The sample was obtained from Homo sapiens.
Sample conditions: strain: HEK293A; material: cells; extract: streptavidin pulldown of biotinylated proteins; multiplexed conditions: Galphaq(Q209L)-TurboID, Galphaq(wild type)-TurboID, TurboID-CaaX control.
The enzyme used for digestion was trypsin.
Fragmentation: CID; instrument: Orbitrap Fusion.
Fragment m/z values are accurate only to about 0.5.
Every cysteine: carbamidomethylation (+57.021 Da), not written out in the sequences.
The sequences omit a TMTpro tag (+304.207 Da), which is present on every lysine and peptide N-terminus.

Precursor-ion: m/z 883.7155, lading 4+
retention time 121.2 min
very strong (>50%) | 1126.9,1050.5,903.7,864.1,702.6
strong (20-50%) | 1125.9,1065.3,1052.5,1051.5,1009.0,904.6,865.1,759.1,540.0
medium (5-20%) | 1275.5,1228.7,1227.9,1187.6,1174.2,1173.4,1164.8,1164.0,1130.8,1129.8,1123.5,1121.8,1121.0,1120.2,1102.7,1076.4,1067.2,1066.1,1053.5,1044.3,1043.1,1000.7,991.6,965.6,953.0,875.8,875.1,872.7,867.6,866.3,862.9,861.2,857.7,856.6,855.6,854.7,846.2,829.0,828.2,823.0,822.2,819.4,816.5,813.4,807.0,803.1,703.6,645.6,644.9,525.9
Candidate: NINKPLDISSDPLNQSHPSGMLCVMR (99%)
Mass error: +1.0 ppm
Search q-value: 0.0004
Protein's organism: Homo sapiens
Observed mass: 3530.833 Da
Residues the ladder does not order: N1-K4, P5-L6, I8-S10, P12-Q15, P18-S19, G20-M25
Matched peaks: 903.7 (b11 2+) | 864.1 (y15 2+) | 1050.5 (y9) | 702.6 (b7 2+) | 1051.5 (y9 iso1) | 540.0 (b4 2+) | 759.1 (y13 2+ or b8 2+) | 1065.3 (y19 2+) | 1227.9 (y22 2+) | 866.3 (y7) | 1120.2 (b25 3+) | 1129.8 (b15 2+) | 525.9 (y9 2+) | 1173.4 (b16 2+) | 644.9 (b6 2+) | 846.2 (b10 2+) | 1187.6 (y10)